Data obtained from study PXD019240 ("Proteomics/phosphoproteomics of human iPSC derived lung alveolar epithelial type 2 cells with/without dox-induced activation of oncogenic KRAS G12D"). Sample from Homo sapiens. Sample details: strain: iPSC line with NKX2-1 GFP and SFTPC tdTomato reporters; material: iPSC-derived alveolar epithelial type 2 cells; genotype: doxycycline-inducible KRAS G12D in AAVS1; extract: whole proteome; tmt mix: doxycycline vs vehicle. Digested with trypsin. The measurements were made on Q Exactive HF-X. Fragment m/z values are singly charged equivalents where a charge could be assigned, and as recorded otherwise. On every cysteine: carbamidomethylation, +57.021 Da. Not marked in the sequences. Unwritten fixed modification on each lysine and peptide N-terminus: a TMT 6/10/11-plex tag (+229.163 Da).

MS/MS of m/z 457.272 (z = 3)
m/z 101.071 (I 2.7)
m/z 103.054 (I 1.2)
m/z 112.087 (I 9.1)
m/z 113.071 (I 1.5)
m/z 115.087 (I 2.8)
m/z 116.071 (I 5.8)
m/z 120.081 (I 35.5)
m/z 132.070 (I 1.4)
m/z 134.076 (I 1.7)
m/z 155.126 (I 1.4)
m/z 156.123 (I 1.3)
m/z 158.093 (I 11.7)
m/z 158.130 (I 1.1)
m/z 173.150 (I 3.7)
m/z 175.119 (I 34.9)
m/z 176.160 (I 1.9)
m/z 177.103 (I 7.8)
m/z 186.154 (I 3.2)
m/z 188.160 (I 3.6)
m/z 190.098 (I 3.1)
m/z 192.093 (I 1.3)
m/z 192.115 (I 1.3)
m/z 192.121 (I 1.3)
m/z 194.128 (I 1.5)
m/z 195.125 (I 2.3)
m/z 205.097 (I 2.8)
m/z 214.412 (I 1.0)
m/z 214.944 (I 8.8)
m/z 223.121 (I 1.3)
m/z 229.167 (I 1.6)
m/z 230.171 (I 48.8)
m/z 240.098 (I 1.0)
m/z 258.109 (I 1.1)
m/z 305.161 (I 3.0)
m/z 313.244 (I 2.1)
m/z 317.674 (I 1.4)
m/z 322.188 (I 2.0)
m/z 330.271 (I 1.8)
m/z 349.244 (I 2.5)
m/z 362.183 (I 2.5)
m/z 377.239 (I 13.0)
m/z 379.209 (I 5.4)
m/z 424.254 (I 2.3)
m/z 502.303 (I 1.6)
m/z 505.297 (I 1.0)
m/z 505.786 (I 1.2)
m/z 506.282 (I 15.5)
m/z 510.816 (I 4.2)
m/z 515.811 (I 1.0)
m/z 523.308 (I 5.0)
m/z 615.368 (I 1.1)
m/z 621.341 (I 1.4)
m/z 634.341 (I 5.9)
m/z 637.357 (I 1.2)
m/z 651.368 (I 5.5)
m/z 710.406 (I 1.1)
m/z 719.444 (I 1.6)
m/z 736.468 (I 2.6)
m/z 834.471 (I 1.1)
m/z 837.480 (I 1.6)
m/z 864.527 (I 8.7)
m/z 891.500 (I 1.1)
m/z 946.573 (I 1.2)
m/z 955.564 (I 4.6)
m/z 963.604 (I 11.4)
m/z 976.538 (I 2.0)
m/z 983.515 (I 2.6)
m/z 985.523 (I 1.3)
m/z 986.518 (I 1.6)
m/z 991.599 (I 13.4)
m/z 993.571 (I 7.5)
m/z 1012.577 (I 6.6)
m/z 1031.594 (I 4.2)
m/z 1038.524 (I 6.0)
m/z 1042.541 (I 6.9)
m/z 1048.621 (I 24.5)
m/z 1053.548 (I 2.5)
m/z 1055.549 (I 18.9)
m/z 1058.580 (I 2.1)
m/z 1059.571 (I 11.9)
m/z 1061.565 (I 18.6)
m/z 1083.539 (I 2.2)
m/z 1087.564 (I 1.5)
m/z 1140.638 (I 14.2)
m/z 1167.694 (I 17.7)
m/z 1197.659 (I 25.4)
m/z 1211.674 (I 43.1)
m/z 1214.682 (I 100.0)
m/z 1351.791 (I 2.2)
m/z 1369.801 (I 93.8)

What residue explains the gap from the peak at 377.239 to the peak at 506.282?
Difference 129.043, in line with glutamate (E) (residue mass 129.043).

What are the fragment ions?
175.12 (y1 +R), 322.19 (y2 +F), 379.21 (y3 +G), 736.47 (y4 +K), 864.53 (y5 +Q), 993.57 (y6 +E), 377.24 (b1 +F), 506.28 (b2 +E), 634.34 (b3 +Q), 991.60 (b4 +K), 1048.62 (b5 +G), 158.09 (y1-NH3), 305.16 (y2-NH3), 362.18 (y3-NH3), 719.44 (y4-NH3), 424.25 (y5-NH3++), 976.54 (y6-NH3), 1031.59 (b5-NH3), 515.81 (b5-H2O++), 349.24 (a1), 963.60 (a4), 1369.80 (prec), 615.37 (internal EQK), 101.07 (Imm-Q), 112.09 (Imm-R-NH3), 120.08 (Imm-F), 230.17 (cleaved tag)

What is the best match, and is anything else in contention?
FEQKGFR (prob. 0.99)

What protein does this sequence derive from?
Putative nucleoside diphosphate kinase (NME2P1, O60361), residues 13 to 19 (other genes whose proteins hold it: 2).

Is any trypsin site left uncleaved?
1 in total, after K4.

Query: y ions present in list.
y1, y2, y3, y4, y5 and y6.

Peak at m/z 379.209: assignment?
m/z 379.209 represents y3, namely the last 3 residues (GFR), charge 1+.